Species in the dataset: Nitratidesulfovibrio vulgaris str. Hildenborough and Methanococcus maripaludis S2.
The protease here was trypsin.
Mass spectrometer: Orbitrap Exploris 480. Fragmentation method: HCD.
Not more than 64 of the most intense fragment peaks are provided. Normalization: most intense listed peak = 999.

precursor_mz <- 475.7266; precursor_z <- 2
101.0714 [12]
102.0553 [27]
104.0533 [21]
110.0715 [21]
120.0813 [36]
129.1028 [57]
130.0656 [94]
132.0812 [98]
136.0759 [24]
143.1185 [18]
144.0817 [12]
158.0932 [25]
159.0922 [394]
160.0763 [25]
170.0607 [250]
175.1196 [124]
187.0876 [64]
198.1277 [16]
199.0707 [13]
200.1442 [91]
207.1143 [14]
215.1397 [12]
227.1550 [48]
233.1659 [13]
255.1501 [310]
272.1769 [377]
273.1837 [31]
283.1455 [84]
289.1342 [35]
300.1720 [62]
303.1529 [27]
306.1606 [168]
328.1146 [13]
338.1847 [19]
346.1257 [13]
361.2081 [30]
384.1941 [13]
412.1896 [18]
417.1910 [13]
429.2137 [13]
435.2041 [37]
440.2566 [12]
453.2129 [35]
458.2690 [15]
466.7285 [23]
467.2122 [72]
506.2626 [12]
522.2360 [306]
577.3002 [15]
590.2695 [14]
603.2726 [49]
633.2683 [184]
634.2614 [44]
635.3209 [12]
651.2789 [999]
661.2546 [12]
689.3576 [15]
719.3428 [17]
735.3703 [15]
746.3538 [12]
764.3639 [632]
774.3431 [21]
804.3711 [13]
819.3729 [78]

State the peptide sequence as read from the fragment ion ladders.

Precursor neutral mass is 949.439 Da (m/z 475.7266, charge state 2+).

y ladder as read from the C-terminus, with water plus a proton (19.018) as the base:
y1 175.1196: +156.1018 = R
y2 306.1606: +131.0410 = M
y3 435.2041: +129.0435 = E
y4 522.2360: +87.0319 = S
y5 651.2789: +129.0429 = E
y6 764.3639: +113.0850 = L/I
Between the last y ion and the whole peptide (MH+): 186.08 = W

b ladder, read from the N-terminal end, beginning with a proton (1.007):
b2 300.1720: +299.1647 = perhaps L/I + W (order unknown)
b3 429.2137: +129.0417 = E

WLESEMR, calculated mass 949.433 Da, is the peptide that was matched. The mass differences alone cannot distinguish L from I.

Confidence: 0.99
Assigned peaks: y1 = 175.1196, y2 = 306.1606, y3 = 435.2041, y4 = 522.2360, y5 = 651.2789, y6 = 764.3639, b2 = 300.1720, b3 = 429.2137, y1-NH3 = 158.0932, y2-NH3 = 289.1342, y3-H2O = 417.1910, y5-H2O = 633.2683, y6-H2O = 746.3538, a2 = 272.1769, prec-NH3^2 = 467.2122, int. ESE-H2O = 328.1146, int. ESE = 346.1257, imm. E = 102.0553, imm. M = 104.0533, imm. W = 159.0922